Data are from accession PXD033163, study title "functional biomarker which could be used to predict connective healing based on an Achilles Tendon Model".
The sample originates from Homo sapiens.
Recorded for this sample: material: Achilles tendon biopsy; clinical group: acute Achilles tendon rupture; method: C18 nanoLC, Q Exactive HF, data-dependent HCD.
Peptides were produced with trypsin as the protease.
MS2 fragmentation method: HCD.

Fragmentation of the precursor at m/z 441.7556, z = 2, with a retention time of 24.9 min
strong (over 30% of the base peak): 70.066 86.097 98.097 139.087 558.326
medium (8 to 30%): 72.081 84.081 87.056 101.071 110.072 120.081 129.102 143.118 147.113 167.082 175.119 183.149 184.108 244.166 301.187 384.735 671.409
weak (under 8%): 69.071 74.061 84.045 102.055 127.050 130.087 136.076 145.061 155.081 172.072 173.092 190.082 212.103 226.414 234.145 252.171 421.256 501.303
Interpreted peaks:
ion	m/z
immonium P	70.066
immonium K-NH3	84.081
immonium L/I	86.097
a1	87.056
int GS-H2O	127.050
y1-H2O	129.102
y1-NH3	130.087
int GS	145.061
y1	147.113
int GP	155.081
a2	184.108
b2	212.103
y2	244.166
y3	301.187
y8 2+	384.735
y5	501.303
y6	558.326
y7	671.409
First choice: (+57.02)-GPIGSIGPK - fairly confident
Mass error: -0.5 ppm
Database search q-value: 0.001
Protein match: Collagen alpha-3(VI) chain (COL6A3, P12111)